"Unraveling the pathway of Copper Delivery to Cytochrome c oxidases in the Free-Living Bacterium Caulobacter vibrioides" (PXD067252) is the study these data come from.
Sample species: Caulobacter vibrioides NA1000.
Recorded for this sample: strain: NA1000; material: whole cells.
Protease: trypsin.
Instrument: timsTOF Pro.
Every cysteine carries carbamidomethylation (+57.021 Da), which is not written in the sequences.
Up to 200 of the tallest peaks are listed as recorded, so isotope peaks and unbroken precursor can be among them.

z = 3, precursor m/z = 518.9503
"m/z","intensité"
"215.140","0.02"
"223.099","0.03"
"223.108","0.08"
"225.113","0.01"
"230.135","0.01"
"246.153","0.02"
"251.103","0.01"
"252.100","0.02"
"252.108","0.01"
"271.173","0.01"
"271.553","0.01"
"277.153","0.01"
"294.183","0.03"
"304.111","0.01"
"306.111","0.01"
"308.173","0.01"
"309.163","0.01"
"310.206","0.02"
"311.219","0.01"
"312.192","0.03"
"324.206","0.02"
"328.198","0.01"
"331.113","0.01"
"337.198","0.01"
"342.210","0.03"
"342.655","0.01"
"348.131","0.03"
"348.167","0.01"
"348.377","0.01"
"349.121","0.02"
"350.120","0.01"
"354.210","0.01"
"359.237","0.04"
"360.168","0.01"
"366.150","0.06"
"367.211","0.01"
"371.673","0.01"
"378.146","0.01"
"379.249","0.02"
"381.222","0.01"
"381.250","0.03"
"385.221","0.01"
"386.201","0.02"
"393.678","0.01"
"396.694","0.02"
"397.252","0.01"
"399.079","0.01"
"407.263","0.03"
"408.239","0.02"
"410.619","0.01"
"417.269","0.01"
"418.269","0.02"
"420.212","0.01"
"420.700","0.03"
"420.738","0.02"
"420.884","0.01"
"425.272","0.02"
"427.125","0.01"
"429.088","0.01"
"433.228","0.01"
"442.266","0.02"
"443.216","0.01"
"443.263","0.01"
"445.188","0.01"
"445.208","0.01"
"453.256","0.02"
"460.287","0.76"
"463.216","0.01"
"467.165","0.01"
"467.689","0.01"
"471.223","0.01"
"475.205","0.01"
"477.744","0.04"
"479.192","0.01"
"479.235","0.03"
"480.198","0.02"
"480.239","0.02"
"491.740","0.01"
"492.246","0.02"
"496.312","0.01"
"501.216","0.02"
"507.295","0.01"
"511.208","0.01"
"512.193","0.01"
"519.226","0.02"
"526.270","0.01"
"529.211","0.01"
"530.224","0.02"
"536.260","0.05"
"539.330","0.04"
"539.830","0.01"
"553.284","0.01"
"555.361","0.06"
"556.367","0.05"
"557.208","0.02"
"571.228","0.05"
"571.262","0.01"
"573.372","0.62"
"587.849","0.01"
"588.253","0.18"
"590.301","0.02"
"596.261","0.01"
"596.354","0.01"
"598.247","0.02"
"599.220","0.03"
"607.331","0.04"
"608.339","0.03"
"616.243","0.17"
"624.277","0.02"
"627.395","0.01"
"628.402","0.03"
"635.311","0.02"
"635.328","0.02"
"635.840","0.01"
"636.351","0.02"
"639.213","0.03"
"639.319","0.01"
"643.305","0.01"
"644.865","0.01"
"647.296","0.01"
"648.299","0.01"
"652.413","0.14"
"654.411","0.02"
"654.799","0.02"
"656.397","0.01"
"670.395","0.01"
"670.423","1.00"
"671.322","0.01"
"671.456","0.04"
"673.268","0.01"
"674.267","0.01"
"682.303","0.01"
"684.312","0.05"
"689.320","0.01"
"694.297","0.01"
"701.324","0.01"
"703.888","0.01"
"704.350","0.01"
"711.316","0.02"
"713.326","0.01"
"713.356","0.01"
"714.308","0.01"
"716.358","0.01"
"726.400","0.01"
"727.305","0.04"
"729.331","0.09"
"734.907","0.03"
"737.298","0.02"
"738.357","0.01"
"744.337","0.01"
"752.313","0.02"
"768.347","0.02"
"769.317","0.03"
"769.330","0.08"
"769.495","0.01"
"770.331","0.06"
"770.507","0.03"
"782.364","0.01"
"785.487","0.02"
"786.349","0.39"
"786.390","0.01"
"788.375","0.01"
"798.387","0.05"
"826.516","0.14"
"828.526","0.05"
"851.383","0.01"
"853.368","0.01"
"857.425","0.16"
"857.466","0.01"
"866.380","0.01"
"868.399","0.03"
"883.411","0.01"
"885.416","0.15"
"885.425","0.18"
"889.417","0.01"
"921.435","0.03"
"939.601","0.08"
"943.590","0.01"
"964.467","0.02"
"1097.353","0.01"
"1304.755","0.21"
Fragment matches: 246.15 y2 +AR | 359.24 y3 +L | 460.29 y4 +T | 573.37 y5 +L | 670.42 y6 +P | 769.50 y7 +V | 826.52 y8 +G | 939.60 y9 +I | 1304.76 y12 +NNH | 251.10 b2 +SY | 479.19 b4 +NN | 616.24 b5 +H | 729.33 b6 +I | 786.35 b7 +G | 393.68 b7 2+ | 885.43 b8 +V | 443.22 b8 2+ | 491.74 b9 2+ +P | 342.21 y3-NH3 | 443.26 y4-NH3 | 555.36 y5-H2O | 652.41 y6-H2O | 598.25 b5-H2O | 599.22 b5-NH3 | 711.32 b6-H2O | 768.35 b7-H2O | 769.33 b7-NH3 | 868.40 b8-NH3 | 964.47 b9-H2O | 590.30 b11-NH3 2+ | 223.11 a2 | 588.25 a5 | 857.43 a8 | 215.14 internal LT | 252.11 internal NH | 294.18 internal PLT-H2O | 308.17 internal HIG | 312.19 internal PLT | 366.15 internal NNH | 479.24 internal NNHI | 496.31 internal PLTLA | 480.24 internal NNHI isotope | 770.33 b7-NH3 isotope
Match: SYNNHIGVPLTLAR
Match confidence: 99%
Mods: none | Chemical formula: C69H111N21O20 | Matched intensity: 66% | Protein: UDP-N-acetylmuramoyl-tripeptide--D-alanyl-D-alanine ligase (murF, A0A0H3C9K8) | Measured neutral mass: 1553.829 Da